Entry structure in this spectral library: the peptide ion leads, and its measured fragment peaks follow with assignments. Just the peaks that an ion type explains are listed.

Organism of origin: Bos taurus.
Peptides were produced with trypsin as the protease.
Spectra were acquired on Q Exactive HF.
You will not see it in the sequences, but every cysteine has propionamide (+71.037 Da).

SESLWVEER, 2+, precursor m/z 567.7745
84.045 143 Imm-E-H2O
86.097 927 Imm-L/I
102.055 145 Imm-E
159.092 180 Imm-W
173.128 220 internal SL-CO
175.119 454 y1+
189.087 720 a2+
201.123 141 internal SL
217.082 672 b2+
286.103 536 b3-H2O+
304.116 374 b3+
304.159 381 y2+
399.187 183 b4-H2O+
433.205 193 y3+
532.270 519 y4+
718.352 999 y5+
831.431 252 y6+
918.467 560 y7+
Conf.: secure

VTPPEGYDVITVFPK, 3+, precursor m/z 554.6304
120.081 999 Imm-F
129.102 411 y1-H2O+
130.087 228 y1-NH3+
136.076 823 Imm-Y
147.113 313 y1+
173.129 290 a2+
197.127 107 internal IT-H2O
201.124 315 b2+
215.139 120 internal IT
226.154 121 y2-H2O+
244.166 695 y2+
391.234 214 y3+
490.301 183 y4+
581.292 289 b6+
591.350 424 y5+
659.266 595 internal PPEGYD
704.436 280 y6+
859.390 130 b8+
Conf.: secure